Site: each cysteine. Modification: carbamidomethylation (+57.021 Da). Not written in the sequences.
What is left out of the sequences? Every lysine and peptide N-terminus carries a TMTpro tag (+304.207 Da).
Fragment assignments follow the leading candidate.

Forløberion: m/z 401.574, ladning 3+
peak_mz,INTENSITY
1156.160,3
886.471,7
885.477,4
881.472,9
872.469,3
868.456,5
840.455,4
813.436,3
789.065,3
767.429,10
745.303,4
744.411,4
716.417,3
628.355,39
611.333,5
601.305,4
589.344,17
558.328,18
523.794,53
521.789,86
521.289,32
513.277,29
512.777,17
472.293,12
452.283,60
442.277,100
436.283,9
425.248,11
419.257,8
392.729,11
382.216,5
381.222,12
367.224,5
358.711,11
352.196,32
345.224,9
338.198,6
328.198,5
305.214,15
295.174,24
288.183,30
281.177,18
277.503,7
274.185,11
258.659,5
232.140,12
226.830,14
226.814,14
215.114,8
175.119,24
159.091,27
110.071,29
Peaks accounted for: 159.091: W immonium | 175.119: y1 | 215.114: y2-NH3 | 232.140: y2 | 288.183: b2++ | 305.214: cleaved tag | 328.198: y3-NH3 | 345.224: y3 | 381.222: b3++ | 392.729: y6++ | 419.257: b1 | 425.248: y4-NH3 | 442.277: y4 | 558.328: b2-NH3 | 611.333: y5-NH3 | 628.355: y5 | 744.411: b3-NH3 | 767.429: y6-NH3
Shortlist:
  NRWPLGR (99%)
Modifications: only the fixed ones; Chemical formula: C48[13C]7H88N16[15N]2O12; Calculated monoisotopic mass: 1201.7005 Da; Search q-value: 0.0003

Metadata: The sample was digested using trypsin. Acquisition was done on Orbitrap Fusion Lumos.